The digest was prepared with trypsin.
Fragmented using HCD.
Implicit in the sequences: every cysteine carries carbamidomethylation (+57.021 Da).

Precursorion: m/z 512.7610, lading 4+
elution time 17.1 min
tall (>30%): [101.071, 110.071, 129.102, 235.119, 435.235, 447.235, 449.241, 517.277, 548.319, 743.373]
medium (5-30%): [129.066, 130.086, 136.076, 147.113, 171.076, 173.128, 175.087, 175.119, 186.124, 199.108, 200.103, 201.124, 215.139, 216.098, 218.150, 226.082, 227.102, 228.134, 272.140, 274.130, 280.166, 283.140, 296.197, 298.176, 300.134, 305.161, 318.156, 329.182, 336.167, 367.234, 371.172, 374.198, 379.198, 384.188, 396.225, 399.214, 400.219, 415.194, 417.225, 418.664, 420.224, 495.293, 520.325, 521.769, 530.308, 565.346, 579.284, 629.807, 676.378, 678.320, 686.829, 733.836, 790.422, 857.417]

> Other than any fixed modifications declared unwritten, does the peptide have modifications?
Affirmative: oxidation on W16.

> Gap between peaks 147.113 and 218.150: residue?
Difference 71.037, in line with alanine (A) (residue mass 71.037).

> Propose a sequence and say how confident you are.
HPTVLQNTDGKNPEPW(ox)AK (85%); or HPTVLQNTDGKNPEP(ox)WAK (5%)

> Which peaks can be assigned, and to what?
y_4+ at 517.277 | b_2+ at 235.119 | y_1-H2O+ at 129.102 | Q immonium at 101.071 | b_4+ at 435.235 | y_6+ at 743.373 | b_5+ at 548.319 | H immonium at 110.071 | b_4-H2O+ at 417.225 | int PW(ox) at 300.134 | y_7+ at 857.417 | y_1+ at 147.113 | int GK at 186.124 | y_2+ at 218.150 | b_5-H2O+ at 530.308 | b_6+ at 676.378 | int PW(ox)A at 371.172 | y_10++ at 579.284 | y_1-NH3+ at 130.086 | y_12++ at 686.829 | a_5+ at 520.325 | y_9++ at 521.769 | int PW(ox)-CO at 272.140 | int PT at 199.108 | b_3+ at 336.167 | y_12-NH3++ at 678.320 | y_11++ at 629.807 | int PTV at 298.176 | int NT at 216.098 | int PTV-H2O at 280.166 | y_3+ at 420.224 | y_2-NH3+ at 201.124 | int PE at 227.102 | b_7+ at 790.422 | int DGKN at 415.194 | b_3-H2O+ at 318.156